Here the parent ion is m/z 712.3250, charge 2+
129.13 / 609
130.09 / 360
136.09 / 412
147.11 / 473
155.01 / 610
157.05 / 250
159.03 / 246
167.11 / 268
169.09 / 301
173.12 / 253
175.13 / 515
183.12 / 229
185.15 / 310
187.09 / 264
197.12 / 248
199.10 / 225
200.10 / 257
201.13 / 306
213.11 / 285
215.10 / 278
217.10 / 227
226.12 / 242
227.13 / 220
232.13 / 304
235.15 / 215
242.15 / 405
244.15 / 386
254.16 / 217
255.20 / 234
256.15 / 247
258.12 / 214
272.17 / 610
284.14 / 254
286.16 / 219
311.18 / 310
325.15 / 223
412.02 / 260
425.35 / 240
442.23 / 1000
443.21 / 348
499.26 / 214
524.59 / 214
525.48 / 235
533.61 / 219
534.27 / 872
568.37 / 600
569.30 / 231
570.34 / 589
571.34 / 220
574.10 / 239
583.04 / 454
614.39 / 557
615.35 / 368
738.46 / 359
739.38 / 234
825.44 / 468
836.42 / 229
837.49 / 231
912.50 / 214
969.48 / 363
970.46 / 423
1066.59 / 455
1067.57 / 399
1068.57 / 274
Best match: AGMPGSSGLGS(ph)PLGR
ID confidence: 99%
Mods: phosphorylation on S11
Calculated mass: 1422.6327 Da
Matched intensity: 34%
From protein: Bridge-like lipid transfer protein family member 1 (Bltp1, A2AAE1)
Species: Mus musculus
Stretches of unproven order: A1-G2, P4-S7, G8-S11, P12-G14
Peaks accounted for: 129.13 = b2, 157.05 = y1-H2O, 175.13 = y1, 215.10 = y2-NH3, 232.13 = y2 or a3, 242.15 = b3-H2O, 425.35 = y4-NH3, 442.23 = y4, 443.21 = y4 M+1, 568.37 = y6-H3PO4, 569.30 = y6-H3PO4 M+1, 583.04 = y12++, 738.46 = y8-H3PO4, 825.44 = y9-H3PO4, 836.42 = y8, 912.50 = y10-H3PO4, 969.48 = y11-H3PO4, 1066.59 = y12-H3PO4

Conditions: Organism: Mus musculus. MS/MS acquired on Orbitrap Fusion Lumos. Low-resolution MS/MS; allow 0.5 m/z on fragment masses.